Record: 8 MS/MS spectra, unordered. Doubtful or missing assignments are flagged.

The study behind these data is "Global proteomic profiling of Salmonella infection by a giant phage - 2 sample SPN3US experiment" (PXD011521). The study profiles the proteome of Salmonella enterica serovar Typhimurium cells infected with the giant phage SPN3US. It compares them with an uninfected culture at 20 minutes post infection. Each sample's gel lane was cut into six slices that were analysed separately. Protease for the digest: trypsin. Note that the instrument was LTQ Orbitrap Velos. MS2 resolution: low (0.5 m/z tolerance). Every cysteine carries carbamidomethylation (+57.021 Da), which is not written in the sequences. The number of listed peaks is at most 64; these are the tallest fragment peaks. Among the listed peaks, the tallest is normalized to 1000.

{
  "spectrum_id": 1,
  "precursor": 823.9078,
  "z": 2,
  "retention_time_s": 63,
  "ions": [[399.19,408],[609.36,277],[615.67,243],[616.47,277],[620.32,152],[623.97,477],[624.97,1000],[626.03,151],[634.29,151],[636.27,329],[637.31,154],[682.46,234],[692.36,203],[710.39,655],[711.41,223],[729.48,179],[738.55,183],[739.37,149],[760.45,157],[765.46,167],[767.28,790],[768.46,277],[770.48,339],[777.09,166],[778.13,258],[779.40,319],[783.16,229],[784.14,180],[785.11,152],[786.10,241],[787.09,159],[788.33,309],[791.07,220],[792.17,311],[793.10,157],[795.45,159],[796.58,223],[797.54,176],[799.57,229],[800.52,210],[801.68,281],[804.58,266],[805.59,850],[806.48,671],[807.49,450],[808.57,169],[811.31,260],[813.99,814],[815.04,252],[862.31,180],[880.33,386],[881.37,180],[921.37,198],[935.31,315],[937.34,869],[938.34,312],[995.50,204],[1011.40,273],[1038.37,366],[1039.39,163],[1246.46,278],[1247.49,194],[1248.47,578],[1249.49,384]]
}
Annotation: no assignments
Matches: unknown

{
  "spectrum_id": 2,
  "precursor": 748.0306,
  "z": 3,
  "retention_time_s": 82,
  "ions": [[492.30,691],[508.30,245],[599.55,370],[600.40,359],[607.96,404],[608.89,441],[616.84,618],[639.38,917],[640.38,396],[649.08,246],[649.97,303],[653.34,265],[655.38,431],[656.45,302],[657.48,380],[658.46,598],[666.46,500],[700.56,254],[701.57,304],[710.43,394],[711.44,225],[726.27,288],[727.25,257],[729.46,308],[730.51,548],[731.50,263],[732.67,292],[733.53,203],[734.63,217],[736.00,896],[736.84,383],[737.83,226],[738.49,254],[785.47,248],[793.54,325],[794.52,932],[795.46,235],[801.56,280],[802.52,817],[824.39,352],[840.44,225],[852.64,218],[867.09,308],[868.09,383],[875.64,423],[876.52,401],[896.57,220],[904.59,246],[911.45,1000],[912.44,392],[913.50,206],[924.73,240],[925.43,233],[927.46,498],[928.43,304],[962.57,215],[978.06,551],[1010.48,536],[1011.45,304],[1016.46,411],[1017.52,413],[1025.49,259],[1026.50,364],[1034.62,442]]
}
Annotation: 492.30 [y4], 639.38 [y5 +F], 710.43 [y6 +A], 824.39 [y7 +N], 911.45 [y8 +S], 1010.48 [y9 +V], 616.84 [b11²⁺], 666.46 [b12²⁺ +V], 904.59 [b17²⁺], 978.06 [b18²⁺ +F], 1034.62 [b19²⁺ +L], 785.47 [b7-H2O], 1025.49 [b19-H2O²⁺], 711.44 [y6 13C], 912.44 [y8 13C], 1011.45 [y9 13C]
Matches:
* STLGH[Oxidation]QYDNSLVSNAFGFLR (low, 60%)
* another sequence or form (low, 40%)

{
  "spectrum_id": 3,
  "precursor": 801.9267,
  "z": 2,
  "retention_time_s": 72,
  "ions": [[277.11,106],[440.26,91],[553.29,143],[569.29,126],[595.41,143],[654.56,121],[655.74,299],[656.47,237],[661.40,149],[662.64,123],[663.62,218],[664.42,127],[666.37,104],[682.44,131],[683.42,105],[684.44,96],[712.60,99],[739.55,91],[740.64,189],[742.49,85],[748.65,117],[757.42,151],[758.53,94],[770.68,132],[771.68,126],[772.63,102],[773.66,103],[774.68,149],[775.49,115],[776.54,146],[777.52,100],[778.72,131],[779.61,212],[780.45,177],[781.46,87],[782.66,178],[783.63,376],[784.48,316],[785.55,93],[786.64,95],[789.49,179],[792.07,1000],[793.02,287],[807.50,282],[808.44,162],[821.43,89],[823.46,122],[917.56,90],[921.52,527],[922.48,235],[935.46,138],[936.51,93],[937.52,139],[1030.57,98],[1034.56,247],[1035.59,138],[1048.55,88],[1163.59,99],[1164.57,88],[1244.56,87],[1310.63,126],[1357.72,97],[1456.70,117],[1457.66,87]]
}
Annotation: no assignments
Matches: not identified

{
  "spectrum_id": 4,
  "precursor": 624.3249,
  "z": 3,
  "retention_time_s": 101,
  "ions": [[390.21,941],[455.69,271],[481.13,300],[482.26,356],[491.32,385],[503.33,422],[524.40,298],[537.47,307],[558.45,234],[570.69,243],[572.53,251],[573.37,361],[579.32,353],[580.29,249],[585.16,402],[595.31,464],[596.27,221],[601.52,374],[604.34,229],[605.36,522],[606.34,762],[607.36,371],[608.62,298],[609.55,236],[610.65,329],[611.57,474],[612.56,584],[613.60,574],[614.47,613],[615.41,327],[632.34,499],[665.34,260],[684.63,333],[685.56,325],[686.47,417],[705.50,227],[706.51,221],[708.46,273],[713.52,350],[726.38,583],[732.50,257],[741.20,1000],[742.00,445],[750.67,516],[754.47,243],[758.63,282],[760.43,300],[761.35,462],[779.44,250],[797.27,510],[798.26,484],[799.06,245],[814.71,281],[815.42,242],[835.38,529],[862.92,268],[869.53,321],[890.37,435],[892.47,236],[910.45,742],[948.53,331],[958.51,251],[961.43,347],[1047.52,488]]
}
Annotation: 390.21 [y3 +NEK], 503.33 [y4 +L], 632.34 [y5 +E], 761.35 [y6 +Q[Deamidated]], 890.37 [y7 +E], 961.43 [y8 +A], 481.13 [y8²⁺], 573.37 [y10²⁺ +AI], 686.47 [y12²⁺ +II], 815.42 [y14²⁺ +QE], 726.38 [b6], 910.45 [b8 +AI], 455.69 [b8²⁺], 491.32 [b9²⁺ +A], 595.31 [b5-H2O], 708.46 [b6-H2O], 779.44 [b7-H2O], 892.47 [b8-H2O], 732.50 [b13-H2O²⁺], 482.26 [b4-H2O or b9-H2O²⁺]
Matches:
* ELQEIIAIAEQ[Deamidated]ELNEK (high, 98%)
Share of listed intensity explained: 33% | Order not fixed by the main ion series: E1-L2, Q3-E4, A7-I8, N14-K16

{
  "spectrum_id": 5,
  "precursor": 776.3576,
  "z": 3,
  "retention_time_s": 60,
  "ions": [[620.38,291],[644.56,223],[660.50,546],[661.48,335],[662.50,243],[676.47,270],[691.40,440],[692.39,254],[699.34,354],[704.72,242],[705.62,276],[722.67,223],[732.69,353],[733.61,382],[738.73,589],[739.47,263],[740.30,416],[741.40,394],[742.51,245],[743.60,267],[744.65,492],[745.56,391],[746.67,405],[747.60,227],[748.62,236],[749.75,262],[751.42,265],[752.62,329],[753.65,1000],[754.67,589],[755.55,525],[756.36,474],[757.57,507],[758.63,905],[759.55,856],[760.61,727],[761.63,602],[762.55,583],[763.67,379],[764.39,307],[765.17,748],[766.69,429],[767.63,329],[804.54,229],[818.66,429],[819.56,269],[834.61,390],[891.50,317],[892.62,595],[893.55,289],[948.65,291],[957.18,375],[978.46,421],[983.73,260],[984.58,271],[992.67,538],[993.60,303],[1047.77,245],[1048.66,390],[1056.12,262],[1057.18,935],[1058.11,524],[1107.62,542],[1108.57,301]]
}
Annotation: 676.47 [y6], 892.62 [y14²⁺], 957.18 [y15²⁺ +E], 992.67 [y16²⁺ +A], 1057.18 [y17²⁺ +E], 1107.62 [y18²⁺ +T], 691.40 [b6], 804.54 [b7 +L], 704.72 [b11²⁺], 948.65 [b15²⁺], 692.39 [b6 13C]
Matches:
* ITEAEFLW[Oxidation]QHHQDPM[Oxidation]AVDK (very low, 25%)
* ITEAEFLW[Oxidation]QHH[Oxidation]QDPMAVDK (very low, 20%)
* ITEAEFLW[Oxidation]QH[Oxidation]HQDPMAVDK (very low, 15%)
* ITEAEFLWQH[Oxidation]HQDPM[Oxidation]AVDK (very low, 5%)
* another sequence or form (very low, 35%)

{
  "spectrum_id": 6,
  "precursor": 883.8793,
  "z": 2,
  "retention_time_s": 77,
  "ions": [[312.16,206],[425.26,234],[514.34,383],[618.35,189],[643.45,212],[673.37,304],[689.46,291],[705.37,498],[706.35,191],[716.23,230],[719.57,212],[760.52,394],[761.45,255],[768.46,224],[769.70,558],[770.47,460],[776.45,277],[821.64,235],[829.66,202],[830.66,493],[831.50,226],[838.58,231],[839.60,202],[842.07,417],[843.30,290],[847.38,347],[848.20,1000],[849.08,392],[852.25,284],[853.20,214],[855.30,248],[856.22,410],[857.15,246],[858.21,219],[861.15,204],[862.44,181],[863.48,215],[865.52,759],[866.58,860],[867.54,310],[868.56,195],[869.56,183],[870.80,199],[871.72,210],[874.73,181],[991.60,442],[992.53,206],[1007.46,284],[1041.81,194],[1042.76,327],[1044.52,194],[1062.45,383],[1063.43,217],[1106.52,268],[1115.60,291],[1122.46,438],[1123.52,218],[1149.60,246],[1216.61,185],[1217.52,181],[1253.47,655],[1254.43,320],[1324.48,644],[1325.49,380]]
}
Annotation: no assignments
Matches: no confident match

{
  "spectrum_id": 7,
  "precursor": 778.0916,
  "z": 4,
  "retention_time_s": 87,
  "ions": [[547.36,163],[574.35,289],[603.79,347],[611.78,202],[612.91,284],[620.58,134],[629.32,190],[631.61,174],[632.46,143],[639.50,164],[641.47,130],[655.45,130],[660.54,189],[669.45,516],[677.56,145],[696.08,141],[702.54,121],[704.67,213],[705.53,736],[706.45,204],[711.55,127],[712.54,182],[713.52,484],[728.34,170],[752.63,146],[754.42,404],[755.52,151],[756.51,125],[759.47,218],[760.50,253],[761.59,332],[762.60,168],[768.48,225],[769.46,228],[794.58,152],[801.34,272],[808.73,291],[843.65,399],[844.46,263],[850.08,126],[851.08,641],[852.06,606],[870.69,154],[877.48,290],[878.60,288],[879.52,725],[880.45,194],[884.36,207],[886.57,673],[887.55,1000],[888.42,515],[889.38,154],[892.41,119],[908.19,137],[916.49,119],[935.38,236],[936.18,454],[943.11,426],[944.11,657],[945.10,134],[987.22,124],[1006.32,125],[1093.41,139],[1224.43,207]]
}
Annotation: 760.50 [y5], 761.59 [y12²⁺], 887.55 [y22³⁺], 886.57 [b8]
Matches:
* AYESSFNSNQDVM[Oxidation]VLSPDSDFFRYM[Oxidation]K (very low, 10%)
* AYESSFNSNQDVMVLSP[Oxidation]DSDFFRYM[Oxidation]K (very low, 10%)
* AYESSFNSNQDVM[Oxidation]VLSP[Oxidation]DSDFFRYMK (very low, 10%)
* another sequence or form (medium, 70%)

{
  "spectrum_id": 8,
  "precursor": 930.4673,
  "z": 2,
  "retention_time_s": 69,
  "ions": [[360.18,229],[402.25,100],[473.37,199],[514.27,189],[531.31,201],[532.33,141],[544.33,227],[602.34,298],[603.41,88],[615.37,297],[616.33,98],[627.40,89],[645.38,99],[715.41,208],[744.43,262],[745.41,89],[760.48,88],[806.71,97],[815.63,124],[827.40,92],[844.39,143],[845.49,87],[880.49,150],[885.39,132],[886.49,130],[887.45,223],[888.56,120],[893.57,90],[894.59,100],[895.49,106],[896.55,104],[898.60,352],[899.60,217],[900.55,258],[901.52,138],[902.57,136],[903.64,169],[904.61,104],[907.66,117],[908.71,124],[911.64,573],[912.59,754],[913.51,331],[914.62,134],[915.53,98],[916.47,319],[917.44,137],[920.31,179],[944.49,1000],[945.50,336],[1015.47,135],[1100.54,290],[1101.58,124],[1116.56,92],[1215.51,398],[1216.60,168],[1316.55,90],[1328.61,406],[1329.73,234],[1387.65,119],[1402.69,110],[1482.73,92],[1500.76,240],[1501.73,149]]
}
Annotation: 360.18 [y3 +QGR], 473.37 [y4 +I], 544.33 [y5 +A], 615.37 [y6 +A], 744.43 [y7 +E], 887.45 [y8 +E[Methyl]], 944.49 [y9 +G], 1100.54 [y11 +GV], 1215.51 [y12 +D], 1328.61 [y13 +I], 645.38 [b6], 760.48 [b7 +D], 916.47 [b9 +GV], 1116.56 [b11 +GE[Methyl]], 1316.55 [b13 +EA], 1387.65 [b14 +A], 1500.76 [b15 +I], 514.27 [b5-H2O], 627.40 [b6-H2O], 1482.73 [b15-H2O], 616.33 [y6 13C], 745.41 [y7 13C], 888.56 [y8 13C], 917.44 [b9 13C], 945.50 [y9 13C], 1101.58 [y11 13C], 1216.60 [y12 13C], 1329.73 [y13 13C], 1501.73 [b15 13C]
Matches:
* DTTTIIDGVGE[Methyl]EAAIQGR (fairly high, 90%)
Share of listed intensity explained: 50% | Order not fixed by the main ion series: D1-I5, G8-V9, Q16-R18